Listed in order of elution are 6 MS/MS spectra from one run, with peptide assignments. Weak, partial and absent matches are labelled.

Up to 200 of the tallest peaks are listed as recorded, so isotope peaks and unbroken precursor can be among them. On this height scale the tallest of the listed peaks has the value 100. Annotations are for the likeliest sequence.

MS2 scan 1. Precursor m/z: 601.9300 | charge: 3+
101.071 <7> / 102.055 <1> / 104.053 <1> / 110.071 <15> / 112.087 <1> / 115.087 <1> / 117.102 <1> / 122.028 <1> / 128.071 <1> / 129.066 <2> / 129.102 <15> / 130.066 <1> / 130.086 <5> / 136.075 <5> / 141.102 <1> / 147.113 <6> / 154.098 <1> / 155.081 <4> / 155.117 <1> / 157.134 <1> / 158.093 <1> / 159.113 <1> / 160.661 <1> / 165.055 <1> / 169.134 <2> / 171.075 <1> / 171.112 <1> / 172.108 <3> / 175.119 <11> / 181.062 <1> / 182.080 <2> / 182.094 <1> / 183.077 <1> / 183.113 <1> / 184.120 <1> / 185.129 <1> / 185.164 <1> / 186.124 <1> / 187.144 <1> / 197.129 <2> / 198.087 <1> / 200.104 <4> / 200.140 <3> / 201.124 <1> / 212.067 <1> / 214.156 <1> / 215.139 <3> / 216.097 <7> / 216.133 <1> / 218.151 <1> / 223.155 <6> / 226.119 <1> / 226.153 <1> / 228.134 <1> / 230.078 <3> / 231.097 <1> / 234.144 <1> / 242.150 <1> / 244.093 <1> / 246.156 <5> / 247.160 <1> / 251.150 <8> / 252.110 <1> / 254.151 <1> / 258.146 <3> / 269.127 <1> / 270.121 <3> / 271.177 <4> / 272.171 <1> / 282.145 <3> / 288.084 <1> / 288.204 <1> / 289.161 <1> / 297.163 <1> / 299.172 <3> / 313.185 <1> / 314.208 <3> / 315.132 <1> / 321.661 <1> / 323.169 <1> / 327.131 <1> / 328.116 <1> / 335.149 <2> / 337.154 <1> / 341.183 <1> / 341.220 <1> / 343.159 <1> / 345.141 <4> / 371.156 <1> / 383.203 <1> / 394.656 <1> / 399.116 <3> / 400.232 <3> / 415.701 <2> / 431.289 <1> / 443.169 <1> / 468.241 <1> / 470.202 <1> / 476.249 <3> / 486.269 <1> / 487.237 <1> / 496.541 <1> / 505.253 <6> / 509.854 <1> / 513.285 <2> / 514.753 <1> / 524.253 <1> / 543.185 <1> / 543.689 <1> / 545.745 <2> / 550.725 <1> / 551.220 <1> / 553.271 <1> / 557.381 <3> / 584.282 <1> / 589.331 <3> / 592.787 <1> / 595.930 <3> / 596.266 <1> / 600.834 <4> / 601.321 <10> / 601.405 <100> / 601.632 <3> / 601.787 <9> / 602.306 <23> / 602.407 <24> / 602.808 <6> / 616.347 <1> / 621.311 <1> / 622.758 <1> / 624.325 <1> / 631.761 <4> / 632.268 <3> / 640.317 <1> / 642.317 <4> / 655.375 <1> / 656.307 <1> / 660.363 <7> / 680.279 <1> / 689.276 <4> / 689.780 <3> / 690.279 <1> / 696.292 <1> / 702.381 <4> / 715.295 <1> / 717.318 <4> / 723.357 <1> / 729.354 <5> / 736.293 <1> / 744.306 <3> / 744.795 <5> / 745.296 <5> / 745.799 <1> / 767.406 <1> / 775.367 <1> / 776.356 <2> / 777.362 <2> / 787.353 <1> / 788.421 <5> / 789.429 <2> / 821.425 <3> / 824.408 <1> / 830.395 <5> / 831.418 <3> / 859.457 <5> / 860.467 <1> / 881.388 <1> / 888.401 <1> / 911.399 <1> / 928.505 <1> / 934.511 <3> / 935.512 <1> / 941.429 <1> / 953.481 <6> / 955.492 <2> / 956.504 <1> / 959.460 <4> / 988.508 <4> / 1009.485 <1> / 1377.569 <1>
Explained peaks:
ion	m/z
imm(H)	110.07
y1	175.12
a1	101.07
y4	505.25
y13-NH3++ iso1	745.30
y6	729.35
y13-NH3++	744.80
y7	830.40
y11++	631.76
y12++	689.28
y5	642.32
b2	200.10
a3	271.18
precursor-H2O+++	595.93
a2	172.11
b3	299.17
y11++ iso1	632.27
y13-H2O++	744.31
b3-NH3	282.15
y12++ iso1	689.78
y9++	545.75
y2	335.15
y7++	415.70
y5++	321.66
int(N[+0.9840]GD)	288.08
y11-H2O++	622.76
b2-H2O	182.09
b2-NH3	183.08
b7-H2O	696.29
imm(M)	104.05
imm(R-NH3)	112.09
y13-NH3++ iso2	745.80
y1-NH3	158.09
y12-H2O++	680.28
y8-H2O	941.43
precursor-H2O+++ iso1	596.27
y12++ iso2	690.28
int(VQN[+0.9840])	343.16
y12	1377.57
b5-H2O	524.25
imm(E)	102.06
Call: QAVQN[+0.9840]GDMETSHGIC[+57.0215]R
Chance of being right: 98%
Other contenders: nothing close

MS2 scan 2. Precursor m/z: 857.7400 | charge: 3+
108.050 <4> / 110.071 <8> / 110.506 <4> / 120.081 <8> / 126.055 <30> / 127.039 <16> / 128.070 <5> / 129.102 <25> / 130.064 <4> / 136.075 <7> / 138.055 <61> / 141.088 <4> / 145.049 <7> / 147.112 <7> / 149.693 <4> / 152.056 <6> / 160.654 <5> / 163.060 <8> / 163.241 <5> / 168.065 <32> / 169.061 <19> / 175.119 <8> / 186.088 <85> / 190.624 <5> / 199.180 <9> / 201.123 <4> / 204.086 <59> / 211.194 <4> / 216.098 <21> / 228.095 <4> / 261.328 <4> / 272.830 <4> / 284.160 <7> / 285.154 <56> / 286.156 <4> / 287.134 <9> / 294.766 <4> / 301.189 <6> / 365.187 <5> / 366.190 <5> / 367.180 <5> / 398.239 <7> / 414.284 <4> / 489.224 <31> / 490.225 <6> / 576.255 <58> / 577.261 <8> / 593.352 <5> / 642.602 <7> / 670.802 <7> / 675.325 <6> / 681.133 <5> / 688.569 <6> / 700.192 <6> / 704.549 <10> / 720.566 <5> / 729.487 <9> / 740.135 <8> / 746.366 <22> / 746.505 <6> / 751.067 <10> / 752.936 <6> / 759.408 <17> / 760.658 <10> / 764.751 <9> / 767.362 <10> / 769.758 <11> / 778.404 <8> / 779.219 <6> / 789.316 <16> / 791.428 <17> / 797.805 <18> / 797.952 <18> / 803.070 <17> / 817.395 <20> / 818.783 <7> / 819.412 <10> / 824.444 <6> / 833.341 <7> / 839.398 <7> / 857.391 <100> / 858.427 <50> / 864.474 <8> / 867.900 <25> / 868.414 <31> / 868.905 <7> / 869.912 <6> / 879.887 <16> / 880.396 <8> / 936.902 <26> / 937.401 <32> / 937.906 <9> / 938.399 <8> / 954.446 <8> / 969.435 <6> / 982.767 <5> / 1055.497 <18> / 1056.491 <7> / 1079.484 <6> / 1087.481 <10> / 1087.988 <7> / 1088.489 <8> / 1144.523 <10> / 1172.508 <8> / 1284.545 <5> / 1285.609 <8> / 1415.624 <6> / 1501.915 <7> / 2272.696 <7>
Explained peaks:
ion	m/z
b2	186.09
y5	576.26
b3	285.15
y17++ iso1	937.40
y4	489.22
y17++	936.90
y7	746.37
y8	817.40
b2-NH3	169.06
y10	1055.50
y16++	879.89
y20++	1087.48
y17++ iso2	937.91
y9	954.45
y1	175.12
y20++ iso2	1088.49
y5 iso1	577.26
imm(H)	110.07
y16++ iso1	880.40
y17++ iso3	938.40
y10 iso1	1056.49
int(VSP)	284.16
y20++ iso1	1087.99
b4	398.24
y4 iso1	490.23
y13	1415.62
y6	675.33
b3 iso1	286.16
Call: GQVLSTINTNQMNN[+0.9840]THAAVSPC[+57.0215]GR
Chance of being right: 45%
Other contenders: GQVLSTINTNQMN[+0.9840]NTHAAVSPC[+57.0215]GR [35%]; GQVLSTINTN[+0.9840]QMNNTHAAVSPC[+57.0215]GR [10%]; GQVLSTINTNQ[+0.9840]MNNTHAAVSPC[+57.0215]GR [10%]
The site of the modification is ambiguous.

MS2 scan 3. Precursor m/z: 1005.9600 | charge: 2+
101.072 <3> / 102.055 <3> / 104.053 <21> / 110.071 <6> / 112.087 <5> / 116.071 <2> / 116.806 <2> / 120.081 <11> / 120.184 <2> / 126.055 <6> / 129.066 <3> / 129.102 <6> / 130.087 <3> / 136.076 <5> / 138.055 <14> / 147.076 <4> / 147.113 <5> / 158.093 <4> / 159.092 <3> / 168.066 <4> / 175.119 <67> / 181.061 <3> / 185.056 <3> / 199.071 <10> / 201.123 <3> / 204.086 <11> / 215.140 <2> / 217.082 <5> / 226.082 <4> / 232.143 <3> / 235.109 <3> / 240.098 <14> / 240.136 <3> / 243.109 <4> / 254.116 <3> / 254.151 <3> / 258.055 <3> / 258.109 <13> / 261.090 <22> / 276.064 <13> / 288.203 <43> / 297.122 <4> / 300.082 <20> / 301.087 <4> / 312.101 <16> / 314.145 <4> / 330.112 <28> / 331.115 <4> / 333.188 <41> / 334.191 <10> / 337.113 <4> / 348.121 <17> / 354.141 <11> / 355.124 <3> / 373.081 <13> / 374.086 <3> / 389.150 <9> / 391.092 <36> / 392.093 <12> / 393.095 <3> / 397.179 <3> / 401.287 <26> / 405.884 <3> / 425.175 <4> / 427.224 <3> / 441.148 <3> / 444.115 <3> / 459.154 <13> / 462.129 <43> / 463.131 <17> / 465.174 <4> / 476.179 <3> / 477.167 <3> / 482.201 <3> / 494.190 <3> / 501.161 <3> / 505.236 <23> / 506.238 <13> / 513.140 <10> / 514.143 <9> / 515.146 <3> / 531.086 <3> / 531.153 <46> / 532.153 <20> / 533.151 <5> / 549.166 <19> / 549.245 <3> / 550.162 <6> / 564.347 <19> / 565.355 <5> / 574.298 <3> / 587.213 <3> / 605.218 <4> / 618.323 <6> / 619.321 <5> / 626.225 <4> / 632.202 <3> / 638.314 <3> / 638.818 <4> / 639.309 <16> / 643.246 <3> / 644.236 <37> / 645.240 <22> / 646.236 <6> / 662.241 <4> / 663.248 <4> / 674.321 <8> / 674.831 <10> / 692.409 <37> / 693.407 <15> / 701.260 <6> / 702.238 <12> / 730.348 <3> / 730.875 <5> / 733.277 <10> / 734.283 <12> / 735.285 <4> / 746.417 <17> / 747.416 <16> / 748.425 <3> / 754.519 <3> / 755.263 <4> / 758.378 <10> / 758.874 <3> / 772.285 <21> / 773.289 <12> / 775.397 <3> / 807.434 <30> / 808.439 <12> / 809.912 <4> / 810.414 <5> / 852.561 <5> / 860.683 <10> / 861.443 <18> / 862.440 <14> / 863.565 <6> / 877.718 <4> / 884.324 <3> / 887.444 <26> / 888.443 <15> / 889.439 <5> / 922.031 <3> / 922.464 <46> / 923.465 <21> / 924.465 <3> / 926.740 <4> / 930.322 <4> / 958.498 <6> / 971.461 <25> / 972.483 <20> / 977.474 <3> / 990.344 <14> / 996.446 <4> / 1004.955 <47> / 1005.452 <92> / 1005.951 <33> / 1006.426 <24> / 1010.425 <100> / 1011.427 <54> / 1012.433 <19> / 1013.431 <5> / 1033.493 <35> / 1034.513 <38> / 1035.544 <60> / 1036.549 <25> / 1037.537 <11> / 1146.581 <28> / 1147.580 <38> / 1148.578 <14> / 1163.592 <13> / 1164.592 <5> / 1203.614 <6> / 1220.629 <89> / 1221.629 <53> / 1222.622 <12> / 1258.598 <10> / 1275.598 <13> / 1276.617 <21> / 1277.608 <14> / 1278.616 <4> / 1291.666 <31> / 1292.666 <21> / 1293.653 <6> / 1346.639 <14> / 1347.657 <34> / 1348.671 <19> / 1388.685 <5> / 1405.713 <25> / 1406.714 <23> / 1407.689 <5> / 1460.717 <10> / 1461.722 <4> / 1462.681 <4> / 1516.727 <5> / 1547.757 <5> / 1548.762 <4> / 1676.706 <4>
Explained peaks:
ion	m/z
y10	1220.63
y1	175.12
y8	1035.54
y10 iso1	1221.63
y7	922.46
y2	288.20
y9-NH3 iso1	1147.58
y5	692.41
y11	1291.67
y6	807.43
b3-H2O	330.11
y9-NH3	1146.58
y3	401.29
y8 iso1	1036.55
y12	1405.71
y12 iso1	1406.71
y11 iso1	1292.67
b7-H2O	772.29
imm(M)	104.05
y7 iso1	923.47
y4	564.35
b3	348.12
y5 iso1	693.41
y9-NH3 iso2	1148.58
y9	1163.59
b4-H2O	459.15
y10 iso2	1222.62
y6 iso1	808.44
b6-NH3	702.24
b7-H2O iso1	773.29
b2-H2O	199.07
y13-H2O++	758.38
int(MEQ)	389.15
b6-H2O	701.26
y4 iso1	565.36
y13-NH3	1516.73
imm(Y)	136.08
y9 iso1	1164.59
b2	217.08
imm(R-NH3)	112.09
y12-NH3	1388.69
y1-NH3	158.09
b5	605.22
int(NAG)	243.11
b3-H2O iso1	331.12
int(QNA)	314.15
int(SMEQ)	476.18
y7 iso2	924.47
imm(Q)	101.07
b5-H2O	587.21
a1	102.06
y13-H2O++ iso1	758.87
b4	477.17
Call: ESMEQNAGQLDDQYIIR selected as M+1
Chance of being right: 90%
Other contenders: nothing close

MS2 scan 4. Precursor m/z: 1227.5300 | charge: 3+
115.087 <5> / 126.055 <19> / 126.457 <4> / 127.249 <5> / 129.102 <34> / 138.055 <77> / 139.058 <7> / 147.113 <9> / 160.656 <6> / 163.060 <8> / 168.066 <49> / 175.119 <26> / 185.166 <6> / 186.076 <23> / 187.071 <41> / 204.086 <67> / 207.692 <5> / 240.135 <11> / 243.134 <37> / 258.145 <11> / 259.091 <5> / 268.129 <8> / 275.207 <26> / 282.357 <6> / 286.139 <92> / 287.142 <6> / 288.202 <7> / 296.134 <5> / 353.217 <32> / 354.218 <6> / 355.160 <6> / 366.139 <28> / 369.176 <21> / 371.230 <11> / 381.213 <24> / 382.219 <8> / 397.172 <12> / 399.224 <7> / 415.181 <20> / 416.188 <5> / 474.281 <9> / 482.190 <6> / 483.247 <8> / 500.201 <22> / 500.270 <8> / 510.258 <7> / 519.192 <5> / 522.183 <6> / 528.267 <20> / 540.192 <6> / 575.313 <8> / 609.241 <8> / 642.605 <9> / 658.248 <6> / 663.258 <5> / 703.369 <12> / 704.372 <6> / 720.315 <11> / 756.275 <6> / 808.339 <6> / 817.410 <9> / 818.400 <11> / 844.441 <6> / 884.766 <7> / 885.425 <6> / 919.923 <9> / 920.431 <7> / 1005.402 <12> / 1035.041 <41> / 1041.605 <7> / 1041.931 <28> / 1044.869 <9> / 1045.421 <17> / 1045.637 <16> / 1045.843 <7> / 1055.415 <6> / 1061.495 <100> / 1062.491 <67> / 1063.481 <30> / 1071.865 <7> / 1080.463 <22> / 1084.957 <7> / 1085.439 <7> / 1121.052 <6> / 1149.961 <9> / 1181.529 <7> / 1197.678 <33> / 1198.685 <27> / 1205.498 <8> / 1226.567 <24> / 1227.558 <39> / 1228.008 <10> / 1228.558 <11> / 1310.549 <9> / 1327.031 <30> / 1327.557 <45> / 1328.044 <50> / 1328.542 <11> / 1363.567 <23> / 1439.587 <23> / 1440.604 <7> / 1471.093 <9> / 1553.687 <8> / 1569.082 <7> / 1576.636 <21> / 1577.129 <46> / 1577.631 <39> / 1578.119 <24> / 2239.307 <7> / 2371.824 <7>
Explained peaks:
ion	m/z
b3	286.14
y28++	1577.13
y23++	1327.56
b2	187.07
y28++ iso1	1577.63
y1-H2O	129.10
y2	275.21
b4-H2O	381.21
y28++ iso2	1578.12
y12	1439.59
y9	1080.46
int(PDTDA)	500.20
b5	528.27
y6	703.37
y7	818.40
a4	371.23
y12++	720.32
a3	258.15
y26++	1471.09
y1	147.11
b4-H2O iso1	382.22
a5	500.27
y5	575.31
b3-H2O	268.13
b5-H2O	510.26
y19++	1084.96
b4	399.22
y6 iso1	704.37
int(PQE)	355.16
b3 iso1	287.14
int(PQEMGD)	658.25
Call: EGVIEPDTDAPQEMGDEN[+0.9840]AEITEEMMDQANDKK
Chance of being right: 60%
Other contenders: EGVIEPDTDAPQ[+0.9840]EMGDENAEITEEMMDQANDKK [20%]; EGVIEPDTDAPQEMGDENAEITEEMMDQANDKK selected as M+1 [10%]

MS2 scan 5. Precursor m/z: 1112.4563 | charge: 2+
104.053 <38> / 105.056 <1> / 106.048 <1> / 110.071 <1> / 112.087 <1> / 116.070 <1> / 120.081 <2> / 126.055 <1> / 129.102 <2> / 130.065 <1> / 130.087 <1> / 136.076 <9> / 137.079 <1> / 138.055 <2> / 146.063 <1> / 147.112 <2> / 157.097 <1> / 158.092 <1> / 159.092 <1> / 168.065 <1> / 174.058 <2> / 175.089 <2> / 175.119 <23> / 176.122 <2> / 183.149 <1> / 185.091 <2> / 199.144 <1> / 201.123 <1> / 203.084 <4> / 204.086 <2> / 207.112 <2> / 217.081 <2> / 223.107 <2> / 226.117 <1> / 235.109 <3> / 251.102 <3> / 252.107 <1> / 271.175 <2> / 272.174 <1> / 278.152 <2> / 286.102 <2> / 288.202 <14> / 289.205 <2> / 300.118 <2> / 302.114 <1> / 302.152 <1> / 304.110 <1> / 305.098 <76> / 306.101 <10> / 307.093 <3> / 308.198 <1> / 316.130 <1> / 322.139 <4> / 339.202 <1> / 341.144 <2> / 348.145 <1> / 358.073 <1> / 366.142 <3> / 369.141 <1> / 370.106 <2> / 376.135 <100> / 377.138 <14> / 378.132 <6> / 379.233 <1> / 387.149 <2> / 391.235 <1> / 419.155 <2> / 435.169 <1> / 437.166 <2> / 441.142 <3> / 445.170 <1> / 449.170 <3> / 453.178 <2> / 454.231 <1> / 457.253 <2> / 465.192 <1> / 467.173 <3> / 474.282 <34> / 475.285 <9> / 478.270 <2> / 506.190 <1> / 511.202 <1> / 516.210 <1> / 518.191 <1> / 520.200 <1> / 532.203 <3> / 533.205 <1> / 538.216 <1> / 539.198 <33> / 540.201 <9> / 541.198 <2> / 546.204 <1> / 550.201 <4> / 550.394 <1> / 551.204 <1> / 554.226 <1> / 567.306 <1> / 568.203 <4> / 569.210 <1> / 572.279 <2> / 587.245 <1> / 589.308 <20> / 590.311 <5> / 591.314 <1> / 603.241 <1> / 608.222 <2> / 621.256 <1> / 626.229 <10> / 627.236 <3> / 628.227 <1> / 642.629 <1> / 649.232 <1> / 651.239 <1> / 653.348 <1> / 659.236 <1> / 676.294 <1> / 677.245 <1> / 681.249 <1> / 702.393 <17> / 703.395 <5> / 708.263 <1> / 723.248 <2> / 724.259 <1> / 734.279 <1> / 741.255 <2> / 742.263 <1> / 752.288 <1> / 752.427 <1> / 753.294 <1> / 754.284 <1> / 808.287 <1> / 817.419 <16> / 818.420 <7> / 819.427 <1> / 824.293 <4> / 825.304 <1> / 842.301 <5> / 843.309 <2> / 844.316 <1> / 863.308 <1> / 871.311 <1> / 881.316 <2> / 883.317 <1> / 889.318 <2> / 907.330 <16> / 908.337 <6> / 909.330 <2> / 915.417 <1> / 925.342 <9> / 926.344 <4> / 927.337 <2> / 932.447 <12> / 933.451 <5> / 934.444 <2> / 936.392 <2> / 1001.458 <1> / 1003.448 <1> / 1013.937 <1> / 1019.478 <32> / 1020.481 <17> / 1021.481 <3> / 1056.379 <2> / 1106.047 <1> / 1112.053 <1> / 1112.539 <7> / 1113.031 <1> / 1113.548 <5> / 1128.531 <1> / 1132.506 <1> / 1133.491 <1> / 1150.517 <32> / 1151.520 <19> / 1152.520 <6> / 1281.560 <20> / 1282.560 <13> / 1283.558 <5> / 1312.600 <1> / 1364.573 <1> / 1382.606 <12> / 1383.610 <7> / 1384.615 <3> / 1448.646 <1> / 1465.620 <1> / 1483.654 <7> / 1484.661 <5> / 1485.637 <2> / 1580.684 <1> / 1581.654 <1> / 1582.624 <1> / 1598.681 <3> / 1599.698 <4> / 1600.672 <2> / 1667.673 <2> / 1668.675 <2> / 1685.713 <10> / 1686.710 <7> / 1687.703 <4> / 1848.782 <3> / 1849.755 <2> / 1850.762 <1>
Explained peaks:
ion	m/z
b3	376.14
b2	305.10
imm(M)	104.05
y3	474.28
b4	539.20
y8	1019.48
y9	1150.52
y1	175.12
y10	1281.56
y4	589.31
y9 iso1	1151.52
y5	702.39
y8 iso1	1020.48
y6	817.42
y2	288.20
b3 iso1	377.14
y10 iso1	1282.56
y7	932.45
y11	1382.61
b2 iso1	306.10
b5	626.23
y14	1685.71
imm(Y)	136.08
b4 iso1	540.20
b8-H2O	925.34
y3 iso1	475.29
y14 iso1	1686.71
y6 iso1	818.42
y11 iso1	1383.61
y12	1483.65
y9 iso2	1152.52
y5 iso1	703.40
y7 iso1	933.45
b7	842.30
y12 iso1	1484.66
y4 iso1	590.31
y10 iso2	1283.56
int(MA)	203.08
b8-H2O iso1	926.34
y14 iso2	1687.70
int(AYS)	322.14
b7-H2O	824.29
y13	1598.68
int(YS)	251.10
int(YSDT)	467.17
int(DTTM)	449.17
y11 iso2	1384.62
int(AY)	235.11
y8 iso2	1021.48
y15	1848.78
b5 iso1	627.24
int(AY-CO)	207.11
b6-H2O	723.25
int(MA-CO)	175.09
b9-H2O	1056.38
b6	741.26
y4-NH3	572.28
b1	174.06
int(MAYS)	453.18
int(AYSD)	437.17
y2 iso1	289.21
int(YS-CO)	223.11
y3-NH3	457.25
y1 iso1	176.12
y2-NH3	271.18
b5-H2O	608.22
b7 iso1	843.31
int(DT)	217.08
y9-H2O	1132.51
y1-NH3	158.09
a4	511.20
imm(M) iso1	105.06
y13-H2O	1580.68
int(DW)	302.11
y6 iso2	819.43
y8-H2O	1001.46
y9-NH3	1133.49
b7 iso2	844.32
y4 iso2	591.31
y13-NH3	1581.65
imm(R-NH3)	112.09
imm(Y) iso1	137.08
y7-NH3	915.42
b6 iso1	742.26
a1	146.06
imm(W)	159.09
int(YS) iso1	252.11
Call: [+42.0106]-MMAYSDTTMMSDDIDWLR
Chance of being right: 99%
Other contenders: nothing close

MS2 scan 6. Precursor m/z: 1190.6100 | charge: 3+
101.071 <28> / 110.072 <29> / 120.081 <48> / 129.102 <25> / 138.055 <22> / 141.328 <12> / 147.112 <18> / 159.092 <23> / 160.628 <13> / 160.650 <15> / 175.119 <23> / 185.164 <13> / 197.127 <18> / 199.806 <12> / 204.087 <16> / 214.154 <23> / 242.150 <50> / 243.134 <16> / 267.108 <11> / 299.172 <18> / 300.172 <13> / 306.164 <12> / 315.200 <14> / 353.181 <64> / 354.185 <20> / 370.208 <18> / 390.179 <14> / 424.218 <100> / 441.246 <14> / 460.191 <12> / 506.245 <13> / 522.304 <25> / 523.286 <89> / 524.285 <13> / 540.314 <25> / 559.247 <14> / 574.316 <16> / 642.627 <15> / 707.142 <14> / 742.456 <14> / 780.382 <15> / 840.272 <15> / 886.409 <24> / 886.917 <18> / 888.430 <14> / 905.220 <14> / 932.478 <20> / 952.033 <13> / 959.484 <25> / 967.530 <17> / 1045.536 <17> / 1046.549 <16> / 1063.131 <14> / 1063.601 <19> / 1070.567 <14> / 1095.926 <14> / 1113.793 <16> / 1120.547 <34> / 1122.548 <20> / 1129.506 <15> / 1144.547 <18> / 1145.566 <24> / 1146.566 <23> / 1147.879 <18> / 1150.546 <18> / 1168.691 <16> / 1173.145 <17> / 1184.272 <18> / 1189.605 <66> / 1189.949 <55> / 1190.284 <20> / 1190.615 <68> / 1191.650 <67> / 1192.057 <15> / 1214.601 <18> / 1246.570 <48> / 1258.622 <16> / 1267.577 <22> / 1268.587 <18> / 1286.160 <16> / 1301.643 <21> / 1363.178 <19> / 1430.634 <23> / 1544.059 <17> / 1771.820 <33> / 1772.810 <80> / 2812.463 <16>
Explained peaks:
ion	m/z
b4-NH3	424.22
b5-NH3	523.29
y15 iso1	1772.81
b3-NH3	353.18
b2	242.15
imm(F)	120.08
y10	1120.55
y15	1771.82
a1	101.07
y1-H2O	129.10
b5-H2O	522.30
b5	540.31
y15++	886.41
imm(W)	159.09
y12	1430.63
a2	214.15
y11	1267.58
y23++	1301.64
y8	932.48
b3-NH3 iso1	354.19
b9-NH3	1063.60
y15++ iso1	886.92
int(VP)	197.13
precursor-H2O+++	1184.27
y1	147.11
int(QAV)	299.17
y11 iso1	1268.59
b3	370.21
b8	967.53
y5	574.32
int(LE)	243.13
b4	441.25
int(QFN)	390.18
b5-NH3 iso1	524.29
int(WI)	300.17
Call: QLQAVLQWIAASQFNVPMLYFMGDKDGQLEK selected as M+1
Chance of being right: 90%
Other contenders: nothing close

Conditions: Biological source: Homo sapiens. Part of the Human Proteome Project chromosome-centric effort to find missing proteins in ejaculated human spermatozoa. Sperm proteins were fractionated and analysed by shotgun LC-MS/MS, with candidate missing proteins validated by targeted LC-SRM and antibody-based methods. Conditions of this sample: material: ejaculated spermatozoa. enzyme=trypsin. Fragmentation mode: HCD.